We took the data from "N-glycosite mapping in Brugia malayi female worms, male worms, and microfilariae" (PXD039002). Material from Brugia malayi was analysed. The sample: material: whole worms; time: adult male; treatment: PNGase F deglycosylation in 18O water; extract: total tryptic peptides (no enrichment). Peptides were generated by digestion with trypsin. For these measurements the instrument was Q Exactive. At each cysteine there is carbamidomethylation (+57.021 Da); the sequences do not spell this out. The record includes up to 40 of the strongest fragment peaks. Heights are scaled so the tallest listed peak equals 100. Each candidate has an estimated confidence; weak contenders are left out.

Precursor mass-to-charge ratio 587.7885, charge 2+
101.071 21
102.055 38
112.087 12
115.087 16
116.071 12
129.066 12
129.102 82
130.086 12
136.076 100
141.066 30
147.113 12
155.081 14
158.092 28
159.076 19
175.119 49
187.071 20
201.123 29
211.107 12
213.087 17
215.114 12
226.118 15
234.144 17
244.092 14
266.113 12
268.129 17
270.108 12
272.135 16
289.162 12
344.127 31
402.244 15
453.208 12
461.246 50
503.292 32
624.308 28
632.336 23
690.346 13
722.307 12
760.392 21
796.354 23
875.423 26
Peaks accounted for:
* 175.119 = y1+ +R
* 289.162 = y2+ +N
* 402.244 = y3+ +L
* 503.292 = y4+ +T
* 632.336 = y5+ +E
* 760.392 = y6+ +Q
* 875.423 = y7+ +D
* 187.071 = b2+ +AD
* 158.092 = y1-NH3+
* 272.135 = y2-NH3+
* 159.076 = a2+
* 101.071 = immonium Q
* 102.055 = immonium E
* 112.087 = immonium R-NH3
Best hit: ADLDQETLNR 99%
Formula: C47H79N15O20
Error: -0.1 ppm
Bonds covered: 8 of 9
Species: Brugia malayi
Order taken from the database: A1-D2